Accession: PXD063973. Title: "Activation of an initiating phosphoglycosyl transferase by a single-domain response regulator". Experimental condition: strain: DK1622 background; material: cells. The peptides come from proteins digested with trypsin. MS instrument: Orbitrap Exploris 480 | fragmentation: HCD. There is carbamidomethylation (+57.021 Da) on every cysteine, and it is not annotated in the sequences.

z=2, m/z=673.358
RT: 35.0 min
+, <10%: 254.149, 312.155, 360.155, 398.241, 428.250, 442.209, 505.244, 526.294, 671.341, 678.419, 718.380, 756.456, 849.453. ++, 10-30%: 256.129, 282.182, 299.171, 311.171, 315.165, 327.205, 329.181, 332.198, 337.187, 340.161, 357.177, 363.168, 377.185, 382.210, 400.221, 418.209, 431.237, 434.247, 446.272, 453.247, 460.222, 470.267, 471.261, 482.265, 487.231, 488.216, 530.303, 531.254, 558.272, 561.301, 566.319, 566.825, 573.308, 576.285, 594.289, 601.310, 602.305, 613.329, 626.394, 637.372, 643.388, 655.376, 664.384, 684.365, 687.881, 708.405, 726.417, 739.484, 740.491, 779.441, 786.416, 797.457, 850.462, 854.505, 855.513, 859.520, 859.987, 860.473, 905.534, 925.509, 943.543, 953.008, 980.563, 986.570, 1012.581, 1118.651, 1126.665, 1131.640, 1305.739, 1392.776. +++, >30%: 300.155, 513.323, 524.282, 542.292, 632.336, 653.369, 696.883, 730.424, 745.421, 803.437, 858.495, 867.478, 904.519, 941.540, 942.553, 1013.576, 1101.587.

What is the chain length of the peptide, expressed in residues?
Its length is 16 residues.

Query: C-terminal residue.
Proline, written P.

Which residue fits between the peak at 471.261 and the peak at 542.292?
Measured gap 71.031 versus residue mass 71.037: a match to alanine (A).

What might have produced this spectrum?
GGLTAAAIAAAGFGTP
Match confidence: 0.99

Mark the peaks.
329.18 → b4
400.22 → b5
471.26 → b6
542.29 → b7
655.38 → b8
726.42 → b9
797.46 → b10
925.51 → b12
256.13 → y3-18
460.22 → y5-18
531.25 → y6-18
786.42 → y9-18
311.17 → b4-18
382.21 → b5-18
453.25 → b6-18
524.28 → b7-18
637.37 → b8-18
708.41 → b9-18
779.44 → b10-18
850.46 → b11-18